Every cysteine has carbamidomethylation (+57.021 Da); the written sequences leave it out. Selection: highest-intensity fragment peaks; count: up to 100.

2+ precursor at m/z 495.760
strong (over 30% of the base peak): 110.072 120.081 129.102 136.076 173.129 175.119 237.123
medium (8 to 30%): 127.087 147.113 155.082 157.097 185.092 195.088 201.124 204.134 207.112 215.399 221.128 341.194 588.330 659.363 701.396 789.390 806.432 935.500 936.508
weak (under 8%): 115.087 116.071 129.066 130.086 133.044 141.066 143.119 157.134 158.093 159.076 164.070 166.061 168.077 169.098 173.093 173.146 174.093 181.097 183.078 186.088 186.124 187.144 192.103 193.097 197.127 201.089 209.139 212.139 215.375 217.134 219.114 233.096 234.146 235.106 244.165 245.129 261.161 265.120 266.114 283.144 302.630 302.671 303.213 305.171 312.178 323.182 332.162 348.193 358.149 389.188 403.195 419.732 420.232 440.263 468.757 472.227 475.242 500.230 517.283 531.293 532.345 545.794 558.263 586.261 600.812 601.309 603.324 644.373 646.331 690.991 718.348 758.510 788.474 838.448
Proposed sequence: SLADYVHGK selected as M+1
Confidence: 90%
Modifications: none | Formula: C44H68N12O14 | Theoretical neutral mass: 988.4978 Da | Matched intensity: 37% | Cleavages seen: 7 of 8 | Neutral mass: 989.505 Da (M+1 peak) | Order not fixed by the main ion series: S1-L2
Peaks accounted for:
* 110.07 = imm. H
* 129.10 = y1-18
* 130.09 = y1-17
* 136.08 = imm. Y
* 147.11 = y1
* 173.13 = a2
* 186.12 = y2-18
* 201.12 = b2
* 204.13 = y2
* 244.17 = a3
* 323.18 = y3-18
* 341.19 = y3
* 440.26 = y4
* 603.32 = y5
* 718.35 = y6
* 789.39 = y7
Likely co-fragmented peptide: SPFAIYHR, charge 2, m/z 495.76; its peaks: y1 175.12, b2 185.09, y2 312.18, b3 332.16, b4 403.20, y3 475.24, y4 588.33, y5 659.36, y6 806.43

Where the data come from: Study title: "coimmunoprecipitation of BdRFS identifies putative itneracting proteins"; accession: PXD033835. Sample: Brachypodium distachyon. Recorded for this sample: material: leaf; health: healthy; extract: co-immunoprecipitation eluate, in-gel trypsin digest. The sample was digested using trypsin. Note that the data were acquired on Q Exactive HF with HCD fragmentation.